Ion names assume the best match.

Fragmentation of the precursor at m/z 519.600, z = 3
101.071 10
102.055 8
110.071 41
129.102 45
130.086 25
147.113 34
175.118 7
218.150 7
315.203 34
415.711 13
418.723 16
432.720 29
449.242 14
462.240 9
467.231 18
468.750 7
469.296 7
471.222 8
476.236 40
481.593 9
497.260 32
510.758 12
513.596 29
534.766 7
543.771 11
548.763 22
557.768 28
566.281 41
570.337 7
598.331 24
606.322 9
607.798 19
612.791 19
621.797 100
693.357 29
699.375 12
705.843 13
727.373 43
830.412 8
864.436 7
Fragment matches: 147.113 (y1); 218.150 (y2); 315.203 (y3); 606.322 (y5); 693.357 (y6); 830.412 (y7); 415.711 (y7++); 598.331 (b5); 727.373 (b6); 864.436 (b7); 432.720 (b7++); 476.236 (b8++); 557.768 (b9++); 621.797 (b10++); 705.843 (b12++); 129.102 (y1-H2O); 130.086 (y1-NH3); 471.222 (y8-H2O++); 467.231 (b8-H2O++); 548.763 (b9-H2O++); 612.791 (b10-H2O++); 570.337 (a5); 699.375 (a6); 513.596 (prec-H2O+++); 101.071 (imm. Q); 102.055 (imm. E); 110.071 (imm. H)
What it could be: {"ARLQEEHSYQPAK": 0.99}
Mods: none | Share of listed intensity explained: 78% | Bonds covered: 8 of 12 | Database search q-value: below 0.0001 | From protein: DUF4332 domain-containing protein (Amuc_0292, B2UMS8) | Neutral mass: 1555.778 Da | Order not shown by the fragments: A1-E5

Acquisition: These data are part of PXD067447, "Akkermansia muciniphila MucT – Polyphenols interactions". The sample was obtained from Akkermansia muciniphila ATCC BAA-835. The sample: strain: MucT (ATCC BAA-835); material: cells; medium: basal medium; treatment: vehicle control; time: 21 h. The proteins were cleaved with trypsin. Tandem mass spectra were obtained on Orbitrap Exploris 480 by means of HCD fragmentation.